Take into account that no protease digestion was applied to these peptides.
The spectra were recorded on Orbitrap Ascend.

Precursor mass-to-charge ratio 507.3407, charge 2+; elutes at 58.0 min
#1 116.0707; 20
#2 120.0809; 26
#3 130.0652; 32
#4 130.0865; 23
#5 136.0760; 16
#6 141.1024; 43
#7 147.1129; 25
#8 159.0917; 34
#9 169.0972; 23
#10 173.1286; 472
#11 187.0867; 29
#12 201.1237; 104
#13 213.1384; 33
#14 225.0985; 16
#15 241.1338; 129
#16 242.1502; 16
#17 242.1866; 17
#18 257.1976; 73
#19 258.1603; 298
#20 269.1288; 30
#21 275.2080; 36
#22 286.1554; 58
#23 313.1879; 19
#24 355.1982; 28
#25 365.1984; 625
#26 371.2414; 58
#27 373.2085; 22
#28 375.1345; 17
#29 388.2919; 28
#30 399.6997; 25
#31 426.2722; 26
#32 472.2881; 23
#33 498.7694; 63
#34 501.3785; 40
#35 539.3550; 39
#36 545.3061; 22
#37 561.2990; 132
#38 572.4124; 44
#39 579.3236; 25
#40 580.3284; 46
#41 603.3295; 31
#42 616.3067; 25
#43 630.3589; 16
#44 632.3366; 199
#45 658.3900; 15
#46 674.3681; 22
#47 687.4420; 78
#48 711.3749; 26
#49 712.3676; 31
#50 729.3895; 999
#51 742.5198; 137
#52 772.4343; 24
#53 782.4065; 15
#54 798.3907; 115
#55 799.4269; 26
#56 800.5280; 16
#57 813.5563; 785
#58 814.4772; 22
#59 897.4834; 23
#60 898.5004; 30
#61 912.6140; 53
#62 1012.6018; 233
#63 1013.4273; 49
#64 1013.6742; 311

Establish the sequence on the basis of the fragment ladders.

The precursor is at m/z 507.3407, its charge is 2+, and its neutral mass is 1012.667 Da.

Start at 19.018 (water plus a proton) and follow the y series from the C-terminus:
y1 147.1129: +128.0951 = K
y2 275.2080: +128.0951 = K
y3 388.2919: +113.0839 = L/I
y4 501.3785: +113.0866 = L/I
y5 572.4124: +71.0339 = A
y7 742.5198: +170.1074 = a gap that fits A + V, or G + L/I (order open)
y8 813.5563: +71.0365 = A
What remains between the final y ion and the whole peptide (MH+)? 200.12 = a gap that fits L/I + S, or T + V (order open)

Result: [200.12]A[170.1074]ALLKK, incomplete where a mass is shown. Read L as L or I.

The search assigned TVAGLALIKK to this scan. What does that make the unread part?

- TV: calculated 200.116, observed 200.12
- GL: calculated 170.106, observed 170.1074
Peptide mass: 1012.664 Da (calculated).

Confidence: 0.99
Ion assignments:
y(1)-NH3 130.0865
y(1) 147.1129
a(2) 173.1286
b(2) 201.1237
int. AGL 242.1502
y(2)-H2O 257.1976
y(2) 275.2080
int. AGLA 313.1879
y(3) 388.2919
y(4) 501.3785
y(5) 572.4124
y(7) 742.5198
y(8) 813.5563
precursor 1013.6742